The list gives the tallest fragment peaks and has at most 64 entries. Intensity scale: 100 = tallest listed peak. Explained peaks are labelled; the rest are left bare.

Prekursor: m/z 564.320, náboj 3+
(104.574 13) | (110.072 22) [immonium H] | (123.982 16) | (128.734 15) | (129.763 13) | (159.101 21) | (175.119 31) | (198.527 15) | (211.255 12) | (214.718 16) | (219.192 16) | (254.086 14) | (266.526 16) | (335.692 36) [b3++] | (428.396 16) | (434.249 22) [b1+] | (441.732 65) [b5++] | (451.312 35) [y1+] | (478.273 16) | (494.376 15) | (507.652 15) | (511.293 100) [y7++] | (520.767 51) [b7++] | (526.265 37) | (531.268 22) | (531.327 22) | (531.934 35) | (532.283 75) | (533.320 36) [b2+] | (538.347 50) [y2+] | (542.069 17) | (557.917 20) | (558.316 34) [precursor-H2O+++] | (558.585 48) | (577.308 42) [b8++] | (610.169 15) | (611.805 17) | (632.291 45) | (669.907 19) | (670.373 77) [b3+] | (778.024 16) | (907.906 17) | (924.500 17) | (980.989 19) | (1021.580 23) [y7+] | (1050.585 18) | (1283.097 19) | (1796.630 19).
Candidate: (+304.21)-Q(+0.98)VHPDTGISK(+304.21) [99%]
Monoisotopic mass: 1689.9511 Da; Share of listed intensity explained: 44%; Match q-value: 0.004; Source protein: Histone H2B (PTTT1_LOCUS53514, A0A8J9X8R4)

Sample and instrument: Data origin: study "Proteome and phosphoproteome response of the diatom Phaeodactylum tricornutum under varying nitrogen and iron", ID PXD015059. organism=Phaeodactylum tricornutum. Protease for the digest: trypsin. For these measurements the instrument was LTQ Orbitrap Velos.